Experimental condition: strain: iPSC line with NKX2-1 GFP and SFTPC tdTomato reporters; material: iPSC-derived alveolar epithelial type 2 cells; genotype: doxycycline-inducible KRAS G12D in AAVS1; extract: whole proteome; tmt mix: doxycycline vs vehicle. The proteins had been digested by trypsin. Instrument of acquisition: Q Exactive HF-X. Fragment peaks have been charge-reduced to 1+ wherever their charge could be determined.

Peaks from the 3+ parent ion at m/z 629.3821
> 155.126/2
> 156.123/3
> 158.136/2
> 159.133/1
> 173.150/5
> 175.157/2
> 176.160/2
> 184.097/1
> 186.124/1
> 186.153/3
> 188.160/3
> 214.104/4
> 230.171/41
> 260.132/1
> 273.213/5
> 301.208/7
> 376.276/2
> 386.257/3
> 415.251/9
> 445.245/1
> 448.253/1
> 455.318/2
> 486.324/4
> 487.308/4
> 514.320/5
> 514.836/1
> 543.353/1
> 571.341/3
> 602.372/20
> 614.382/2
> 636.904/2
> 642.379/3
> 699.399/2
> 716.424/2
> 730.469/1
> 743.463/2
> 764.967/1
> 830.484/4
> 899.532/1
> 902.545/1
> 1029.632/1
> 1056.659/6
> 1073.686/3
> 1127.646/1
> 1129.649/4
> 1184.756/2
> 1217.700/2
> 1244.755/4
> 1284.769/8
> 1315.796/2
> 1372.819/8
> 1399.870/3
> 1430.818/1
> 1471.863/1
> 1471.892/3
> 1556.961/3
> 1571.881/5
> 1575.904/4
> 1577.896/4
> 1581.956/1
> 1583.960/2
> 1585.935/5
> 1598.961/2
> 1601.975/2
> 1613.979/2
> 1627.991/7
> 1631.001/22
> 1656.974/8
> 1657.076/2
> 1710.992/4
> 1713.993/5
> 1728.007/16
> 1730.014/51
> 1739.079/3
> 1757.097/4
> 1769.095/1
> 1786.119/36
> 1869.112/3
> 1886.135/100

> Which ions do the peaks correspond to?
602.372 is y3 +PK(+229.16)E; 830.484 is y4 +K(+100.02); 1244.755 is y6 +GK(+229.16); 1315.796 is y7 +A; 1372.819 is y8 +G; 1471.892 is y9 +V; 1585.935 is y10 +N; 301.208 is b1 +(+229.16)-A; 415.251 is b2 +N; 514.320 is b3 +V; 571.341 is b4 +G; 642.379 is b5 +A; 699.399 is b6 +G; 1056.659 is b7 +K(+229.16); 1284.769 is b8 +K(+100.02); 1739.079 is b10 +PK(+229.16); 487.308 is y2-H2O; 273.213 is a1; 486.324 is a3; 614.382 is a5; 1886.135 is prec; 230.171 is whole tag

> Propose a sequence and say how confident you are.
(+229.16)-ANVGAGK(+229.16)K(+100.02)PK(+229.16)E, 90%

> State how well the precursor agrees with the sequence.
From the calculated m/z, 629.3820, an error of +0.2 ppm follows.